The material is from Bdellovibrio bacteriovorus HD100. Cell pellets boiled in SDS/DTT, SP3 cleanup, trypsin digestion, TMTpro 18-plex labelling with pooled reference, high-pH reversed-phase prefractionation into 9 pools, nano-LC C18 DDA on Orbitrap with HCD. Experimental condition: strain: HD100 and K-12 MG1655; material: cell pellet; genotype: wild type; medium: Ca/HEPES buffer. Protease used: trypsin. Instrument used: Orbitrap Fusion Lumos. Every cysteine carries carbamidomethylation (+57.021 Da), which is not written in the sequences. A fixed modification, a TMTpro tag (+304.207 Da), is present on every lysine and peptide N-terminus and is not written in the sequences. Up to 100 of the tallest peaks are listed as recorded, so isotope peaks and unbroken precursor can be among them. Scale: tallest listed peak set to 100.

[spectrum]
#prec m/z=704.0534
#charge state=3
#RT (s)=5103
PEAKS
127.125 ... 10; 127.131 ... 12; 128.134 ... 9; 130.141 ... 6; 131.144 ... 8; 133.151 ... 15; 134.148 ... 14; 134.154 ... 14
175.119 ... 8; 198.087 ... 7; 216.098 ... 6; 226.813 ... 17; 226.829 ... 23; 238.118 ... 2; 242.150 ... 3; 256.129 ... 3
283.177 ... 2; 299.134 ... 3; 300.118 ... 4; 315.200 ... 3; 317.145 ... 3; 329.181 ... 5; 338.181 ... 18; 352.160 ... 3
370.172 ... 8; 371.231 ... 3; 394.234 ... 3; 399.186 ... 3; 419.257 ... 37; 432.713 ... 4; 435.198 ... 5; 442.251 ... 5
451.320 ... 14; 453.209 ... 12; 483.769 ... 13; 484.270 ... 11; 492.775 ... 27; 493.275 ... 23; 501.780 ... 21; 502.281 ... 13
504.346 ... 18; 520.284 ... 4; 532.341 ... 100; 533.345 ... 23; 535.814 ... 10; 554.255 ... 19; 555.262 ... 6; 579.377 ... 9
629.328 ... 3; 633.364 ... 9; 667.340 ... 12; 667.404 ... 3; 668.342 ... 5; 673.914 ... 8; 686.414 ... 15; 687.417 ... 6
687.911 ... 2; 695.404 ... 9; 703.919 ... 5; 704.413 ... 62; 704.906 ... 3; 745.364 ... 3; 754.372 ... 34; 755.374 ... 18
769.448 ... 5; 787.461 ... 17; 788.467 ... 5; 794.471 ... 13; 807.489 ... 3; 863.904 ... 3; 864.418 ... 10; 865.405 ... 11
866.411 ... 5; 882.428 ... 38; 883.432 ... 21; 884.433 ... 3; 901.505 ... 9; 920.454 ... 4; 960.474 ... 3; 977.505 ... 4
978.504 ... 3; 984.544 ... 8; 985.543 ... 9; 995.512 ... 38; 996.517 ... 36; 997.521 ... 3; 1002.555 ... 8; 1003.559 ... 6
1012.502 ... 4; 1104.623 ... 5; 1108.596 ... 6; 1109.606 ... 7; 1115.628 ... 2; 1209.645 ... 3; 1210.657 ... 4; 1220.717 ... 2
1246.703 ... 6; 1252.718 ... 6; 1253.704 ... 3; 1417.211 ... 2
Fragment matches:
- 175.119: y1+
- 338.181: y2+
- 554.255: y4+
- 667.340: y5+
- 754.372: y6+
- 882.428: y7+
- 995.512: y8+
- 1108.596: y9+
- 1209.645: y10+
- 419.257: b1+
- 532.341: b2+
- 686.414: b4+
- 787.461: b5+
- 901.505: b6+
- 1002.555: b7+
- 1115.628: b8+
- 864.418: y7-H2O+
- 865.405: y7-NH3+
- 432.713: y7-H2O++
- 977.505: y8-H2O+
- 769.448: b5-H2O+
- 984.544: b7-H2O+
- 504.346: a2+
- 198.087: internal-TN-H2O
- 216.098: internal-TN
- 238.118: internal-PGT-H2O
- 242.150: internal-LQ
- 256.129: internal-PGT
- 299.134: internal-TNT-H2O
- 317.145: internal-TNT
- 329.181: internal-NTL
- 370.172: internal-PGTN
- 127.125: reporter ion
- 127.131: reporter ion
- 128.134: reporter ion
- 130.141: reporter ion
- 131.144: reporter ion
- 133.151: reporter ion
- 134.148: reporter ion
- 134.154: reporter ion
- 533.345: b2+ isotope
- 555.262: y4+ isotope
- 668.342: y5+ isotope
- 687.417: b4+ isotope
- 755.374: y6+ isotope
- 788.467: b5+ isotope
- 866.411: y7-NH3+ isotope
- 883.432: y7+ isotope
- 884.433: y7+ 2nd isotope
- 978.504: y8-H2O+ isotope
- 985.543: b7-H2O+ isotope
- 996.517: y8+ isotope
- 997.521: y8+ 2nd isotope
- 1003.559: b7+ isotope
- 1109.606: y9+ isotope
- 1210.657: y10+ isotope
Proposed peptide: NIPGTNTLLQSLSEYR (99%)
Elemental formula: C86[13C]7H153N23[15N]2O30; Calculated monoisotopic mass: 2109.1391 Da; Backbone bonds with an ion: 13 of 15; Protein: Phosphatidate phosphatase APP1 catalytic domain-containing protein (Bd1034, Q6MP33); Position in protein: 64-79; Precursor neutral mass: 2109.138 Da; Order taken from the database: P3-G4, S13-E14